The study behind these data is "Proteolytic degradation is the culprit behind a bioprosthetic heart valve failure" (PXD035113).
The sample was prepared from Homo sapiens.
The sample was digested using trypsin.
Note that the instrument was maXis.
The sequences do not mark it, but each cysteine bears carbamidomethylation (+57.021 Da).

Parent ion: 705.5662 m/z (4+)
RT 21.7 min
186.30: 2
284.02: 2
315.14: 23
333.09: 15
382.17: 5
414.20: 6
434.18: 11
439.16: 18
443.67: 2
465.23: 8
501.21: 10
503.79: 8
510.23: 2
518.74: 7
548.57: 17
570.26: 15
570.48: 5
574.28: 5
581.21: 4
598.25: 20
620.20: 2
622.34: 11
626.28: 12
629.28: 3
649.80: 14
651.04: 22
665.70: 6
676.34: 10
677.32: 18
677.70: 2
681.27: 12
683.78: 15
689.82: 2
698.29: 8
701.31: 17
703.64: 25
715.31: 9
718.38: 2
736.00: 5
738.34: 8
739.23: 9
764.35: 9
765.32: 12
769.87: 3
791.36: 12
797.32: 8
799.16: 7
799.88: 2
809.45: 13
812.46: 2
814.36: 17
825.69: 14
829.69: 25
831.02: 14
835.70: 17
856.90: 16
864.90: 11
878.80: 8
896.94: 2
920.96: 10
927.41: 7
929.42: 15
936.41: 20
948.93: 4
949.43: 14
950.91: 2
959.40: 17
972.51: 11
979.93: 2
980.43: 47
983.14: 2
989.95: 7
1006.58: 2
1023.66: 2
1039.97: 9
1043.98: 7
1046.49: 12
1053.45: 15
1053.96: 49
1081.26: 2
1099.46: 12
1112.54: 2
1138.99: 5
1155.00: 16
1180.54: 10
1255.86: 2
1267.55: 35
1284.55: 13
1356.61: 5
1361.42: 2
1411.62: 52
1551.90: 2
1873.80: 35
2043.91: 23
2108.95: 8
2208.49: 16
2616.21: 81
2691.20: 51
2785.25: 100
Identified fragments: nothing assigned
Shortlist: unidentified